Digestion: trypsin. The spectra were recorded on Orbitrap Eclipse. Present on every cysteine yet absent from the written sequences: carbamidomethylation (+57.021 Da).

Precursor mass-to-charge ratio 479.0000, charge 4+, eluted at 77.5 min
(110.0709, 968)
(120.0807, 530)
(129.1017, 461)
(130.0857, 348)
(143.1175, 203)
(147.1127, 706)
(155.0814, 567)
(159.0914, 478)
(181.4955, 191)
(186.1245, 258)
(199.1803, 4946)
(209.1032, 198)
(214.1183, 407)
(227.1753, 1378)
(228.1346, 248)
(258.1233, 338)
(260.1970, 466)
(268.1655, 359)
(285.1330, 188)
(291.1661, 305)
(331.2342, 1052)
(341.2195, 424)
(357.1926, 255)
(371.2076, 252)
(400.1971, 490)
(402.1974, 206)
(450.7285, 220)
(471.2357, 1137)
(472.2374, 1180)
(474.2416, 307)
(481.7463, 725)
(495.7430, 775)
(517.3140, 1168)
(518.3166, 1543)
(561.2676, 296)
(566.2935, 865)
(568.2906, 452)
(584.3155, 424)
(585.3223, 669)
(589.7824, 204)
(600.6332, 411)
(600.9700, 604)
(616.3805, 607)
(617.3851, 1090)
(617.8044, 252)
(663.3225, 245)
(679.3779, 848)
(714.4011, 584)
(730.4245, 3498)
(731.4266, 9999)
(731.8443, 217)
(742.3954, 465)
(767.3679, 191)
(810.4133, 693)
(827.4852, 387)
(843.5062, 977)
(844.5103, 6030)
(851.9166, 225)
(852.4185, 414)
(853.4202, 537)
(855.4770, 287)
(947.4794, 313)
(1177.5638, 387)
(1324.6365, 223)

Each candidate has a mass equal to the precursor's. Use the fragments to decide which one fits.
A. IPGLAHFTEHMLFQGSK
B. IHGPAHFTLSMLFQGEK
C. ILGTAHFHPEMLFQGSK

A - IPGLAHFTEHMLFQGSK. How many b and y ions does each candidate match? 13 for A, 3 for B and 8 for C.

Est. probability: 99%
Peak identities:
ion	m/z
H immonium	110.07
F immonium	120.08
y1-H2O	129.10
y1-NH3	130.09
y1	147.11
b3	268.17
y3	291.17
y4-NH3	402.20
y16^4	450.73
y8^2	474.24
y5	566.29
y16^3	600.63
y16^3+i	600.97
b11^2	617.80
y6	679.38
y7	810.41
y15^2	851.92
y15^2+i	852.42
y8	947.48
y10	1177.56
y11	1324.64
Likely also present: ILNVWALK [z=2] - b2 227.18, y2 260.20, y3 331.23, b3 341.22, y4 517.31, y5 616.38, y6 730.42, y7 843.51